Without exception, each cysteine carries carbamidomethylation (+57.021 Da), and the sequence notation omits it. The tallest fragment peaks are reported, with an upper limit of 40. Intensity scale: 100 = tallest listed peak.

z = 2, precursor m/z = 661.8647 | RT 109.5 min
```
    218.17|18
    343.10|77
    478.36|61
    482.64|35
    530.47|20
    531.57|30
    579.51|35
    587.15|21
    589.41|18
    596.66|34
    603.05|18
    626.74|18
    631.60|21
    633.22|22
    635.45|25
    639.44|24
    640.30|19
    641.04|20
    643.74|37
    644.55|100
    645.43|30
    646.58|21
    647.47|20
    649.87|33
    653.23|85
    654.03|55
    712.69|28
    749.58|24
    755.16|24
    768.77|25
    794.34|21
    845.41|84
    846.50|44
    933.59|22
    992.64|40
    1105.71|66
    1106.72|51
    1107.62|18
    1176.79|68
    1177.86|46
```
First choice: NFQAIRDFIAK - 99%
Mods: none
Monoisotopic mass: 1321.7143 Da
Intensity explained: 44%
Bonds covered: 7 of 10
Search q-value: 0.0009
Measured neutral mass: 1321.715 Da
Ion assignments: 218.17 y2+; 478.36 y4+; 531.57 y9++; 653.23 parent-H2O++; 749.58 y6+; 845.41 b7+; 846.50 b7+ M+1; 933.59 y8+; 992.64 b8+; 1105.71 b9+; 1106.72 b9+ M+1; 1176.79 b10+; 1177.86 b10+ M+1

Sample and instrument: organism=Sus scrofa domesticus. Breast fatty tissue homogenised, defatted, decellularised with Triton X-100 or CHAPSO plus lipase, lyophilised; ECM proteins extracted with NaCl and urea/thiourea gradient, pooled, dialysed; LC-MS/MS on LTQ Orbitrap Elite. Experimental condition: material: decellularized breast fatty tissue extracellular matrix. Proteins were digested with trypsin. The measurements were made on LTQ Orbitrap Elite. Fragments were measured at unit resolution, so match them within 0.5 m/z.